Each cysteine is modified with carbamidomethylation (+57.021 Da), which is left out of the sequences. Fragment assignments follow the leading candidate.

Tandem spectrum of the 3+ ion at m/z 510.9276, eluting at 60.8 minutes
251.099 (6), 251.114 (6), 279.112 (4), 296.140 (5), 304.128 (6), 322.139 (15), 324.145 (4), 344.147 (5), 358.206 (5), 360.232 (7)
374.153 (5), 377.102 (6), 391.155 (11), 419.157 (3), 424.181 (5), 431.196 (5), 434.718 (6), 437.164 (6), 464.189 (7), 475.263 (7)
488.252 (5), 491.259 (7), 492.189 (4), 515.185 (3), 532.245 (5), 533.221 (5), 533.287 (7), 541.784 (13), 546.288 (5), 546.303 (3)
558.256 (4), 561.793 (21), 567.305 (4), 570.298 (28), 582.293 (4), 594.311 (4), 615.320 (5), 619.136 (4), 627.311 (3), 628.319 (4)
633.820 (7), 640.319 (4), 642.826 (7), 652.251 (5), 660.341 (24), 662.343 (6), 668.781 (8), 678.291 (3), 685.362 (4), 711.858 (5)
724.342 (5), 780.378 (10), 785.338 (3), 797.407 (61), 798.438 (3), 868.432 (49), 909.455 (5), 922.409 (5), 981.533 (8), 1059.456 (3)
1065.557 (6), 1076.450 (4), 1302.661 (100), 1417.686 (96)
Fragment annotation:
| m/z | ion |
|---|---|
| 360.232 | y3 |
| 475.263 | y4 |
| 546.303 | y5 |
| 660.341 | y6 |
| 797.407 | y7 |
| 868.432 | y8 |
| 434.718 | y8^2 |
| 981.533 | y9 |
| 491.259 | y9^2 |
| 541.784 | y10^2 |
| 570.298 | y11^2 |
| 1302.661 | y12 |
| 1417.686 | y13 |
| 780.378 | y7-NH3 |
| 1065.557 | y10-NH3 |
| 561.793 | y11-NH3^2 |
| 642.826 | y12-H2O^2 |
| 431.196 | b4-H2O |
| 532.245 | b5-H2O |
| 304.128 | YGT-H2O internal |
| 322.139 | YGT internal |
| 437.164 | DYGT internal |
Peptide call: IDYGTIAHNADGKR
Assignment confidence: 99%
Elemental formula: C65H103N21O22
Theoretical neutral mass: 1529.7587 Da
Mass error: +1.5 ppm
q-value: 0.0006
Observed mass: 1529.761 Da
Specificity: one end was not made by the enzyme
Residues the ladder does not order: G12-R14

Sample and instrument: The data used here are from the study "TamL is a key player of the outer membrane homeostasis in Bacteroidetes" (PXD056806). Species sampled: Flavobacterium johnsoniae. The proteins were cleaved with trypsin. Acquisition was done on timsTOF Pro.